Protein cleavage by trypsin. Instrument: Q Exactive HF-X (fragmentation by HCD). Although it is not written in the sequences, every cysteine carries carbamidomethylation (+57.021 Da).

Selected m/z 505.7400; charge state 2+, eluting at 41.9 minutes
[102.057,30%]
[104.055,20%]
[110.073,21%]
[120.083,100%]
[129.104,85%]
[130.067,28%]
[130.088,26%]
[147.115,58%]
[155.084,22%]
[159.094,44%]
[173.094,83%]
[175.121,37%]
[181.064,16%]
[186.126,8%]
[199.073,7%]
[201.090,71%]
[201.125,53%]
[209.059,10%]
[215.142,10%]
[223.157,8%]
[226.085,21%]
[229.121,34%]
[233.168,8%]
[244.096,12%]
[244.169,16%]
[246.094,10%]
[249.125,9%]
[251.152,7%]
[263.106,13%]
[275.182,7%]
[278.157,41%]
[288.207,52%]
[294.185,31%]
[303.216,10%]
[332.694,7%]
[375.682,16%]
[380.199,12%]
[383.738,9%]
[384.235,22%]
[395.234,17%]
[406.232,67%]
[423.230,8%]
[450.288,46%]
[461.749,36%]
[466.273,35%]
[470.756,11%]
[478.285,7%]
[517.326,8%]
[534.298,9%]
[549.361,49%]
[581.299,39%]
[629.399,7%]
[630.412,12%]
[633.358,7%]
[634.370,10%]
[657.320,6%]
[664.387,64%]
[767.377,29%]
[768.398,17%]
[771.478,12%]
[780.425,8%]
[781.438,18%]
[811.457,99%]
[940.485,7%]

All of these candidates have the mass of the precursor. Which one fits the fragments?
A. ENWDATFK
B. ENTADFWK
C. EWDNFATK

Final answer: A, ENWDATFK.

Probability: 99%
Fragment matches: [(147.115, "y1"), (294.185, "y2"), (395.234, "y3"), (466.273, "y4"), (581.299, "y5"), (767.377, "y6"), (244.096, "b2"), (129.104, "y1-H2O"), (130.088, "y1-NH3"), (375.682, "y6-NH3²⁺"), (226.085, "b2-H2O"), (102.057, "a1"), (120.083, "Imm-F"), (159.094, "Imm-W")]
Probably mixed in: AEFDVFKR [z=2] - y1 175.121, b2 201.090, y2 303.216, y3 450.288, y4 549.361, y5 664.387, y6 811.457